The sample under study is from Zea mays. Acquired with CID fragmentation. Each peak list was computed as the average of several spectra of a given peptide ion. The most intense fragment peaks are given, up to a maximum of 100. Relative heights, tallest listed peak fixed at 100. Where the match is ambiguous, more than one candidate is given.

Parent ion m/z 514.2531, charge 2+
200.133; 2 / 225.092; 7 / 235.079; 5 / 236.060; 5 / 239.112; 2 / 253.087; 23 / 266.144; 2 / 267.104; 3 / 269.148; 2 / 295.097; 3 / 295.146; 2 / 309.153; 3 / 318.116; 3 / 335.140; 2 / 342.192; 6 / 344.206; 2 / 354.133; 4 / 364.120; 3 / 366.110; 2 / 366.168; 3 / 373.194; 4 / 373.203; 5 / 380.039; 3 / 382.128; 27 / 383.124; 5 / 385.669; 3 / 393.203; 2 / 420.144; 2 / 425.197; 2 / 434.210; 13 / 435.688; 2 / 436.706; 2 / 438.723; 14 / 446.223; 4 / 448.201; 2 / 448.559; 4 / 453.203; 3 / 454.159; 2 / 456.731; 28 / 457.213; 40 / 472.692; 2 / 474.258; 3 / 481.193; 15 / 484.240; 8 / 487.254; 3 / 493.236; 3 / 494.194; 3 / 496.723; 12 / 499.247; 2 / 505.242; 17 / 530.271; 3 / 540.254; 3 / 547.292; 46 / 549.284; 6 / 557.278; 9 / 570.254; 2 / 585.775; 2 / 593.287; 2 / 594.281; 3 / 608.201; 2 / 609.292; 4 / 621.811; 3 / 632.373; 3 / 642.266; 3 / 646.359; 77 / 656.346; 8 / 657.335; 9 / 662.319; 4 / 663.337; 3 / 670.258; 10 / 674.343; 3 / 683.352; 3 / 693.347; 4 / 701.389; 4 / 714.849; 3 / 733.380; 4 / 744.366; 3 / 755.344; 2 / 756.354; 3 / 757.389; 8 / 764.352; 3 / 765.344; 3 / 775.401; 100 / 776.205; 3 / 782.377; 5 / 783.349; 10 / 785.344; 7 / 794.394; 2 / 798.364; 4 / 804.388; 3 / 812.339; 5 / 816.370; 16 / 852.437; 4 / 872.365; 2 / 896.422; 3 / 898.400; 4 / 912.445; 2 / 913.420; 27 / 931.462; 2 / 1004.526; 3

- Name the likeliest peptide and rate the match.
  DHEVLVC(+57.02)R (confidence 0.99)

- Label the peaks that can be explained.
    225.092 a2
  235.079 b2-H2O
  239.112 int HE-CO
  253.087 b2
  267.104 int HE
  318.116 y2-NH3
  335.140 y2
  342.192 int EVL
  354.133 a3
  364.120 b3-H2O
  366.168 int HEV
  382.128 b3
  434.210 y3
  453.203 a4
  456.731 y7 2+
  481.193 b4
  505.242 prec-H2O 2+
  530.271 y4-NH3
  547.292 y4
  594.281 b5
  646.359 y5
  693.347 b6
  757.389 y6-H2O
  775.401 y6
  912.445 y7

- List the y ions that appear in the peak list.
  y2, y3, y4, y5, y6 and y7.

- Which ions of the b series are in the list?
  b2, b3, b4, b5 and b6.

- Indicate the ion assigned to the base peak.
  m/z: 775.401 | Ion: y6 | Description: the last 6 residues (EVLVCR), charge 1+

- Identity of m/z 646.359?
  What appears at m/z 646.359 is y5, namely the last 5 residues (VLVCR), charge 1+.